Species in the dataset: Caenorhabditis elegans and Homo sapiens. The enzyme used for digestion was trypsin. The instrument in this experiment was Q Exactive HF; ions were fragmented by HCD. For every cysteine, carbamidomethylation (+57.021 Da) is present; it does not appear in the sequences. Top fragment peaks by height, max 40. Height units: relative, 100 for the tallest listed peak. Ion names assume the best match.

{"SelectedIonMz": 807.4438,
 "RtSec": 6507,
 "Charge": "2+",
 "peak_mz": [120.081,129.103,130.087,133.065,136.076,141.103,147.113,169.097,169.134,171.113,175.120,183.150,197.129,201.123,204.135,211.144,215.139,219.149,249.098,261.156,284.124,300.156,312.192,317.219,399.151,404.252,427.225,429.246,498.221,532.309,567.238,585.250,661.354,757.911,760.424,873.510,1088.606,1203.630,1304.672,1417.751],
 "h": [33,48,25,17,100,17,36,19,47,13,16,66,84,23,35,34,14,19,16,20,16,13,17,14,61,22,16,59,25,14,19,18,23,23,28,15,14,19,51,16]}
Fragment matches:
147.113: y1+
204.135: y2+
317.219: y3+
404.252: y4+
532.309: y5+
661.354: y6+
760.424: y7+
873.510: y8+
1088.606: y10+
1203.630: y11+
1304.672: y12+
1417.751: y13+
757.911: y14++
197.129: b2+
129.103: y1-H2O+
130.087: y1-NH3+
169.134: a2+
171.113: internal-LG
183.150: internal-PI-CO
201.123: internal-SL
211.144: internal-PI
215.139: internal-IT
312.192: internal-PIT
Assignment: VPITDNTIVEQSLGK, 99%
Modified residues: none
Chemical formula: C70H120N18O25
Calculated mass: 1612.8672 Da
Precursor error: +3.6 ppm
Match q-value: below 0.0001
Protein match: Large ribosomal subunit protein uL30 (rpl-7, O01802)
Species: Caenorhabditis elegans
Order not shown by the fragments: N6-T7